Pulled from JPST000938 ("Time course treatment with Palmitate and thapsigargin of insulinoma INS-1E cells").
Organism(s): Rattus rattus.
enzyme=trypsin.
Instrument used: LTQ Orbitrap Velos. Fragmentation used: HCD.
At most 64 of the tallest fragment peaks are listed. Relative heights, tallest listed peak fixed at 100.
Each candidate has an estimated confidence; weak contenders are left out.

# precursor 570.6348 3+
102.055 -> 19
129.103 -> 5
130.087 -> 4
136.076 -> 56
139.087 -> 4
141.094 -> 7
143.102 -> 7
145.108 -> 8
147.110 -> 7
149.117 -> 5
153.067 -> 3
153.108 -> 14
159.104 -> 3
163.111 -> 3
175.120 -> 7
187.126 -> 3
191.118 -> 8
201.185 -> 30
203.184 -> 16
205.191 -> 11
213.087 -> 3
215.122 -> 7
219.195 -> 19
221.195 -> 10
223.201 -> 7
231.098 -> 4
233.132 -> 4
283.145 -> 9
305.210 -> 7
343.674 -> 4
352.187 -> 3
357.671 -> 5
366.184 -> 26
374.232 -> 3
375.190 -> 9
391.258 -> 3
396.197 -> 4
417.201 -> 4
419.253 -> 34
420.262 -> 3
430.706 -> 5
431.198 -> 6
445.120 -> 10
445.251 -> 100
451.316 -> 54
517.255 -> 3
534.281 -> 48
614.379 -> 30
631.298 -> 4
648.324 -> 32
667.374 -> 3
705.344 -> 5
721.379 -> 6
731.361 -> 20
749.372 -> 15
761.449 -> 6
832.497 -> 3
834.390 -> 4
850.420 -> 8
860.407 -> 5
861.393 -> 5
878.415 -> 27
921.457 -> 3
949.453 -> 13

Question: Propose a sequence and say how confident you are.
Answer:
* (+304.21)-NDNTEAFYK(+304.21) - 99%

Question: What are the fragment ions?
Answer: [(451.316, "y1"), (614.379, "y2"), (761.449, "y3"), (419.253, "b1"), (534.281, "b2"), (648.324, "b3"), (749.372, "b4"), (878.415, "b5"), (949.453, "b6"), (517.255, "b2-NH3"), (631.298, "b3-NH3"), (731.361, "b4-H2O"), (860.407, "b5-H2O"), (861.393, "b5-NH3"), (391.258, "a1"), (721.379, "a4"), (850.420, "a5"), (921.457, "a6"), (213.087, "internal TE-H2O"), (231.098, "internal TE"), (102.055, "immonium E"), (136.076, "immonium Y"), (305.210, "cleaved tag"), (420.262, "b1 isotope")]

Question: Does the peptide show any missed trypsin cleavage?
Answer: Count: 0.